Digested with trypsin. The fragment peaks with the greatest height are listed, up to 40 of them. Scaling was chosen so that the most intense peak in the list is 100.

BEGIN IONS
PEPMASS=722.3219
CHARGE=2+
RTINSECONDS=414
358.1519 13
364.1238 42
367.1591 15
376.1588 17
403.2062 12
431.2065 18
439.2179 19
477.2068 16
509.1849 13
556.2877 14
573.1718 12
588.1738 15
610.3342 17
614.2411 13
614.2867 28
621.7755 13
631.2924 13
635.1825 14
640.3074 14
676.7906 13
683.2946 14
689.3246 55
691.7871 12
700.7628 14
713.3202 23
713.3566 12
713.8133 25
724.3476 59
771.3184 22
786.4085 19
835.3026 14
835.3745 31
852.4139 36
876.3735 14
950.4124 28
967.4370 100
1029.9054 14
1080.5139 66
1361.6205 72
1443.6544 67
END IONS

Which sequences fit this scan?
* TDM[Oxidation]IDQDGLYEK (confidence 99%)

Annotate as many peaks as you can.
b3 (364.1238); y3 (439.2179); b4 (477.2068); y10²⁺ (614.2867); precursor-H2O²⁺ (713.3202); precursor-NH3²⁺ (713.8133); y6 (724.3476); b7-CH4SO (771.3184); b7 (835.3026); y7-NH3 (835.3745); y7 (852.4139); y8-NH3 (950.4124); y8 (967.4370); y9 (1080.5139)

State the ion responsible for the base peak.
The ion y8 accounts for m/z 967.4370: the last 8 residues (DQDGLYEK), charge 1+.

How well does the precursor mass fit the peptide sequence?
The theoretical m/z is 722.3190, which gives an error of +4.0 ppm.